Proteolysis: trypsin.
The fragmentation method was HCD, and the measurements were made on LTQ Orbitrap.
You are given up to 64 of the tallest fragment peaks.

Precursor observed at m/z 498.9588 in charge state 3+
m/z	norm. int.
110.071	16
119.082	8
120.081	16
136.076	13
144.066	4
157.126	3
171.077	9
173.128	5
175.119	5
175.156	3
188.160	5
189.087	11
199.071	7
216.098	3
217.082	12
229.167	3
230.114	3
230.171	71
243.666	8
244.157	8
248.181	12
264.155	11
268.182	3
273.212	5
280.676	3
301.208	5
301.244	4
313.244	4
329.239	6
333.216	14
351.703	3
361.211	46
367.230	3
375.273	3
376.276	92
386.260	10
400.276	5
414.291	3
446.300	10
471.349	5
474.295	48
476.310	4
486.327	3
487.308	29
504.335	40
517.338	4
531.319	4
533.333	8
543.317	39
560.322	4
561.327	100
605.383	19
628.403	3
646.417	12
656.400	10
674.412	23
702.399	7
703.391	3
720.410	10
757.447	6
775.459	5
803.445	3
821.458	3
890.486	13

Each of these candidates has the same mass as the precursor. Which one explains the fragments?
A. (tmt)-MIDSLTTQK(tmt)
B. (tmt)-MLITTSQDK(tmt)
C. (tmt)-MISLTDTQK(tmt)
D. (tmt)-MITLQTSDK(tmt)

C: (tmt)-MISLTDTQK(tmt). Matched b and y ions by option: 6 for A, 3 for B, 11 for C and 3 for D.

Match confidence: 0.99
Assigned peaks:
189.087 int. TD-CO
199.071 int. TD-H2O
217.082 int. TD
230.114 int. TQ
230.171 cleaved tag
244.157 y2-NH3(2+)
333.216 a1
351.703 y4-H2O(2+)
361.211 b1
376.276 y1
446.300 a2
474.295 b2
486.327 y2-H2O
487.308 y2-NH3
504.335 y2
533.333 a3
543.317 b3-H2O
561.327 b3
605.383 y3
646.417 a4
656.400 b4-H2O
674.412 b4
702.399 y4-H2O
720.410 y4
757.447 b5-H2O
775.459 b5
803.445 y5-H2O
821.458 y5
890.486 b6